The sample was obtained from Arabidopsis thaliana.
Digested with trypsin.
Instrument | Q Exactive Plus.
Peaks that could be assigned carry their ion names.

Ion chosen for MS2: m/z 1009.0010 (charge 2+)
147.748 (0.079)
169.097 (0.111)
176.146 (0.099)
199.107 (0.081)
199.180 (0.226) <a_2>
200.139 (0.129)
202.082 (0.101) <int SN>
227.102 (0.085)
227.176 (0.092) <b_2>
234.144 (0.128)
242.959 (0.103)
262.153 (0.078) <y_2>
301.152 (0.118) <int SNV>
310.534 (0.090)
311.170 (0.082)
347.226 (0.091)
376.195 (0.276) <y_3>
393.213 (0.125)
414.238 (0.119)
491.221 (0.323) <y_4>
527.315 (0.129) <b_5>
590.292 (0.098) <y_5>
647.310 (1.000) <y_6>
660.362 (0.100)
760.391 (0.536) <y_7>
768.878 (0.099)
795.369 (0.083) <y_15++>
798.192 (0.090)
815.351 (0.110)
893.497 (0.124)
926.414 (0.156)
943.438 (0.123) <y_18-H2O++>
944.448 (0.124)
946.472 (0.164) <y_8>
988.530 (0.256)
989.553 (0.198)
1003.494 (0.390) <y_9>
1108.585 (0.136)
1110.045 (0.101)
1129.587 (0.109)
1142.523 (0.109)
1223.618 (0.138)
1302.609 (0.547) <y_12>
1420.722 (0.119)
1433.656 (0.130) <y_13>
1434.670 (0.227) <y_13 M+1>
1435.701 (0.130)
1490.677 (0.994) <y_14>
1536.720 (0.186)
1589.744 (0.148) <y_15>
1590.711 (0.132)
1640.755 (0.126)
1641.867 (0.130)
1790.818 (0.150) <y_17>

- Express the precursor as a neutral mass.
  2015.987 Da [(m/z − 1.00728) × 2].

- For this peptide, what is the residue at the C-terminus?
  Arginine, R.

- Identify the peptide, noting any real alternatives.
  LISNVGMGNQGWIGVDNSR
Match confidence: confident, 99%

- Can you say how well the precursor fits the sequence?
  m/z (calc) = 1008.9996; error = +1.4 ppm.

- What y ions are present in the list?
  y2, y3, y4, y5, y6, y7, y8, y9, y12, y13, y14, y15 and y17.

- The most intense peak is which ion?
  m/z 647.310 is due to y_6, that is, the last 6 residues (GVDNSR), charge 1+.

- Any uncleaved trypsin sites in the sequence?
  None present.